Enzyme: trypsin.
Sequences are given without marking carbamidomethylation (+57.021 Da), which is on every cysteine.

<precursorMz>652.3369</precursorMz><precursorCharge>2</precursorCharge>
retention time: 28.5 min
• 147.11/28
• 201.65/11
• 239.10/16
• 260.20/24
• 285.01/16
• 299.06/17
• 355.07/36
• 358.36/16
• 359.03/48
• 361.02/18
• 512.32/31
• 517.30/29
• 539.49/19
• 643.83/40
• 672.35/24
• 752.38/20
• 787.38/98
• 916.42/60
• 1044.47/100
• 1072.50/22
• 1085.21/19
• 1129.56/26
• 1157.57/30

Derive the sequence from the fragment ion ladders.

The precursor, m/z 652.3369 with charge state 2+, has neutral mass 1302.659 Da.

y ions: C-terminus first, starting mass water plus a proton (19.018):
y1 147.11: +128.09 = K
y2 260.20: +113.09 = L/I
y4 517.30: +257.10 = possibly A + W, or C(+57.02) + P, or E + Q
Last y ion to MH+: 786.37 = an open gap

b-ion series, N-terminus onward, starting at 1.007 (a proton):
b? 512.32: +511.31 = an open gap
b? 672.35: +160.03 = C(+57.02)
b? 787.38: +115.03 = D
b? 916.42: +129.04 = E
b? 1044.47: +128.05 = Q
b? 1157.57: +113.10 = L/I
Gap from the last b ion to MH+ - H2O: 128.09 = K

What the steps support is <gap 511.31>CDEQLK; they leave the rest open. L is written for L/I.

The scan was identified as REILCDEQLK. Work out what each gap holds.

REIL accounts for the 511.31 gap (calc. 511.312).
The whole peptide comes to 1302.660 Da, against 1302.659 measured.

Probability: 0.99
Fragment ions: y1 at 147.11, y2 at 260.20, b4 at 512.32, y4 at 517.30, p-NH3^2 at 643.83, b5 at 672.35, b6 at 787.38, b7 at 916.42, b8 at 1044.47, y9-H2O at 1129.56, b9 at 1157.57